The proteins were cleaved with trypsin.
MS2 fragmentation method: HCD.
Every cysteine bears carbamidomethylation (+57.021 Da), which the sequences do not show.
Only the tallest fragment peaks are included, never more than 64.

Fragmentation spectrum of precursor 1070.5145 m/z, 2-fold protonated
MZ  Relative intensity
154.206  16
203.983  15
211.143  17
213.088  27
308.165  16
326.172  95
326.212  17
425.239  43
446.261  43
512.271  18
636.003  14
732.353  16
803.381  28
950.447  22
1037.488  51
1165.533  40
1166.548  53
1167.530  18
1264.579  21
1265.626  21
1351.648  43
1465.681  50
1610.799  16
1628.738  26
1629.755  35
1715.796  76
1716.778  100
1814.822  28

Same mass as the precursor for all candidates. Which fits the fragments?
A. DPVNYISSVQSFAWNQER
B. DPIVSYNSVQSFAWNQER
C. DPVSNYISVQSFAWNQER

Selected: B, DPIVSYNSVQSFAWNQER. Matching b and y ions: 7 for A, 14 for B and 7 for C.

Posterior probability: 99%
Interpreted peaks: 211.143 PI internal | 213.088 b2 | 308.165 b3-H2O | 326.172 b3 | 425.239 b4 | 512.271 b5 | 732.353 y5 | 803.381 y6 | 950.447 y7 | 1037.488 y8 | 1165.533 y9 | 1351.648 y11 | 1465.681 y12 | 1628.738 y13 | 1629.755 y13 13C | 1715.796 y14 | 1814.822 y15